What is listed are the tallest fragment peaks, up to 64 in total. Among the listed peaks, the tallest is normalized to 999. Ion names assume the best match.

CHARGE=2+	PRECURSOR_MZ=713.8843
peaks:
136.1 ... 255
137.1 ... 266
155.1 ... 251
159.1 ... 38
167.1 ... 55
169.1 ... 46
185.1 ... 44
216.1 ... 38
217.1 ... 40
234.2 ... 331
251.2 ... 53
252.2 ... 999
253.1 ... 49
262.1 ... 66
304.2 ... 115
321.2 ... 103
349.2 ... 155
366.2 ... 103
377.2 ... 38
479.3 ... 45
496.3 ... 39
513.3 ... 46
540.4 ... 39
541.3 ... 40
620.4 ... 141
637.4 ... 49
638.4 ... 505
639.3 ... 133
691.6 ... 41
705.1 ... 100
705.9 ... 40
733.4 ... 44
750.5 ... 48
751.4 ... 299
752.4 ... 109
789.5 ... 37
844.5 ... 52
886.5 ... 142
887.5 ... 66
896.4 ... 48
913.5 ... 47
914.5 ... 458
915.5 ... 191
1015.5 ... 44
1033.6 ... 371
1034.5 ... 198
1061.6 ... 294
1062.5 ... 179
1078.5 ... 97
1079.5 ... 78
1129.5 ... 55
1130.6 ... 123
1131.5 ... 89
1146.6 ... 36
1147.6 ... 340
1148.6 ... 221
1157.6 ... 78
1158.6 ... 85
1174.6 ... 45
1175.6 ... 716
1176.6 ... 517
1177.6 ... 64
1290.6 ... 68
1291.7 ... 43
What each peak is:
ion	m/z
y1 +K[Label:13C(6)15N(2)]	155.1
y2 +P	252.2
y3 +N	366.2
y4 +F	513.3
y6 +IY	789.5
y9 +WGD	1147.6
b5	638.4
b6 +I	751.4
b7 +Y	914.5
b8 +F	1061.6
b9 +N	1175.6
y1-H2O	137.1
y2-H2O	234.2
y3-NH3	349.2
y4-NH3	496.3
y9-H2O	1129.5
y9-NH3	1130.6
b2-H2O	262.1
b5-H2O	620.4
b6-H2O	733.4
b7-H2O	896.4
b9-H2O	1157.6
b9-NH3	1158.6
a8	1033.6
y7-H2O or a7	886.5
parent-H2O++	705.1
imm. Y	136.1
imm. W	159.1
b5 isotope	639.3
b6 isotope	752.4
b7 isotope	915.5
b8 isotope	1062.5
y9-NH3 isotope	1131.5
y9 isotope	1148.6
b9 isotope	1176.6
Rank 1: R[Label:13C(6)15N(4)]LWGDIYFNPK[Label:13C(6)15N(2)] (confidence 0.99)
Calculated monoisotopic mass: 1425.7524 Da; Error: +1.2 ppm; Intensity explained: 82%; Backbone bonds with an ion: 7 of 10; From protein: 116 kDa U5 small nuclear ribonucleoprotein component (EFTUD2, Q15029); Residues: 342-352; Measured neutral mass: 1425.754 Da; Order taken from the database: R1-L2, W3-D5

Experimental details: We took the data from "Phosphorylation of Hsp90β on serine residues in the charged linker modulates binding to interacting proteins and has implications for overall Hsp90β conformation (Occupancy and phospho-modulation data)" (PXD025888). Biological source: Homo sapiens. Spectrometer: Orbitrap Fusion. Fragments were measured at unit resolution, so match them within 0.5 m/z.